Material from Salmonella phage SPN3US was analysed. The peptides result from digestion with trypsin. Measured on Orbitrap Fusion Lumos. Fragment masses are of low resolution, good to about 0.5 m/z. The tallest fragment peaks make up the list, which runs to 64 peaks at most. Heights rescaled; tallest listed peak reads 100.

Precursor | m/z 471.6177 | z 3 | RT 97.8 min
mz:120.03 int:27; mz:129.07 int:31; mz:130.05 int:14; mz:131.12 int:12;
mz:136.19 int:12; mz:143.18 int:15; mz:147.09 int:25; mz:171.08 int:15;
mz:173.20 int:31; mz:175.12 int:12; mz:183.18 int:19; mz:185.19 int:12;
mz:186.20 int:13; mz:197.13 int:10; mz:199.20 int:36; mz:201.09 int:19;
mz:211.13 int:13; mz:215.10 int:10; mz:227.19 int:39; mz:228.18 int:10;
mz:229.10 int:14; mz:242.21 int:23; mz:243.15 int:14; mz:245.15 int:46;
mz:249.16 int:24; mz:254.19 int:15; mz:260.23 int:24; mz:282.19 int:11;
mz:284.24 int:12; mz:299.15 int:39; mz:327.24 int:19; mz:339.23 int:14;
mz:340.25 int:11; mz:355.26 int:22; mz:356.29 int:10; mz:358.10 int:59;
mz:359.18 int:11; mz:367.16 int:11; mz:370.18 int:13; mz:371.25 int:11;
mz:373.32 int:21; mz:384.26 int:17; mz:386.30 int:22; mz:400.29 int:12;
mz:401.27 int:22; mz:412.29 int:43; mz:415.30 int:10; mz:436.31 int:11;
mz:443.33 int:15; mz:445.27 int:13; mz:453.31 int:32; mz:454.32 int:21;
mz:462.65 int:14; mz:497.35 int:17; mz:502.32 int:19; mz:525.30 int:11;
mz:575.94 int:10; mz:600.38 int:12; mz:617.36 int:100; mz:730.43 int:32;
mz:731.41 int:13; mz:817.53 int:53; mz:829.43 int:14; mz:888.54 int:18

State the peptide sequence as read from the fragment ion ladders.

A precursor at m/z 471.6177 with charge 3+ means a neutral mass of 1411.831 Da.

y series read C-terminus first; origin at water plus a proton (19.018):
y1 147.09: +128.07 = K/Q
y2 260.23: +113.14 = L/I
y3 373.32: +113.09 = L/I
y4 502.32: +129.00 = E
y5 617.36: +115.04 = D
y6 730.43: +113.07 = L/I
y7 817.53: +87.10 = S
y8 888.54: +71.01 = A
Difference between MH+ and the last y ion: 524.30 = an unresolved gap

Reading from the N-terminal end, the b series starts at a proton (1.007):
b2 227.19: +226.18 = a gap, perhaps E + P, or L/I + L/I
b3 355.26: +128.07 = K/Q
b4 412.29: +57.03 = G
b5 525.30: +113.01 = L/I

Result: {226.18}(K/Q)GLASLDELL(K/Q), incomplete where a mass is shown. I and L are not distinguished.

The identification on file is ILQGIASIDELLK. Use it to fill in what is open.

IL accounts for the 226.18 gap (calc. 226.168).
The whole peptide comes to 1411.829 Da, against 1411.831 measured.

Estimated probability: 0.99
Annotation:
- y_1, 147.09
- y_2, 260.23
- y_3, 373.32
- y_4, 502.32
- y_5, 617.36
- y_6, 730.43
- y_7, 817.53
- y_8, 888.54
- b_2, 227.19
- b_3, 355.26
- b_4, 412.29
- b_5, 525.30
- b_6(2+), 299.15
- y_1-H2O, 129.07
- y_2-H2O, 242.21
- y_5-NH3, 600.38
- a_2, 199.20
- a_3, 327.24
- a_4, 384.26
- a_5, 497.35
- y_6 iso1, 731.41